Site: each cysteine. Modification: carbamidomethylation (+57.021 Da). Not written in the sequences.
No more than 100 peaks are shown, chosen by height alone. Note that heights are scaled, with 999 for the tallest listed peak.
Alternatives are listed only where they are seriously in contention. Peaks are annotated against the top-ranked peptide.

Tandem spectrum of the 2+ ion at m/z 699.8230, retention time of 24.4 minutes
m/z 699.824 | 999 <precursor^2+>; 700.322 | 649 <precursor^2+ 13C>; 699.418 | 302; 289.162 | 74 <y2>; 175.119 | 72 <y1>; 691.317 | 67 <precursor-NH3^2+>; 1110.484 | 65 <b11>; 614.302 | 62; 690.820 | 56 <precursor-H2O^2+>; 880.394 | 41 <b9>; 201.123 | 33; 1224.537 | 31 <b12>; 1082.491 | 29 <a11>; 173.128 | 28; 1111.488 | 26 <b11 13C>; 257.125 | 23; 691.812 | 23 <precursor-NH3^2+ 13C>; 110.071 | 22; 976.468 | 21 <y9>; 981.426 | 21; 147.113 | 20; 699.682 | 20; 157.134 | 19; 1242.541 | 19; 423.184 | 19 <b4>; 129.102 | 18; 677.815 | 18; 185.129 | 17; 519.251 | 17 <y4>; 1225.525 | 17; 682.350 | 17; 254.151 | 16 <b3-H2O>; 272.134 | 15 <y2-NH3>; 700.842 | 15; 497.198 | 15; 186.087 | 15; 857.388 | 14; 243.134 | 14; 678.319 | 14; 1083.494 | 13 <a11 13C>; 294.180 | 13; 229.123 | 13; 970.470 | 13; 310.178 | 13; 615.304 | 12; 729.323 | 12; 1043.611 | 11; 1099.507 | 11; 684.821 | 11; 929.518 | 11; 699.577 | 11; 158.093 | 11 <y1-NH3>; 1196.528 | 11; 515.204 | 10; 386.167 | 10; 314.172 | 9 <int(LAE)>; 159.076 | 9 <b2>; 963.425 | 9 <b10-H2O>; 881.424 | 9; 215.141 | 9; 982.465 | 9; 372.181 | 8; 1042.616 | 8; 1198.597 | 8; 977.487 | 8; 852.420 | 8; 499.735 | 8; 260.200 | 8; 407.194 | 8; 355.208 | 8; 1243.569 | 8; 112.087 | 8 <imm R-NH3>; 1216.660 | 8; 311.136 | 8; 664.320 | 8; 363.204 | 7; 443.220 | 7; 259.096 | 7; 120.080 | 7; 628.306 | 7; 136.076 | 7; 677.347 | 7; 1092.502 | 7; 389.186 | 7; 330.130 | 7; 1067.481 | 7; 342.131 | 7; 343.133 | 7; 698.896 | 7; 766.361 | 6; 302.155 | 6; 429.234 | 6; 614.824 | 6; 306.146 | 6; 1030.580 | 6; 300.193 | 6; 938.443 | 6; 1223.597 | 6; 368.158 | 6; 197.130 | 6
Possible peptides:
  ASLEGSLAETENR with a sodium ion in place of a proton (+21.982 Da) (unlocalised) (confidence 0.90)
Neutral mass: 1397.631 Da

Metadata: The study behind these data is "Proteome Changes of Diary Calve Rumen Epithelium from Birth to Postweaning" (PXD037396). Species: Bos taurus. The sample: strain: Holstein; material: rumen epithelium. Enzyme: trypsin. Note that the data were acquired on Q Exactive HF with HCD fragmentation.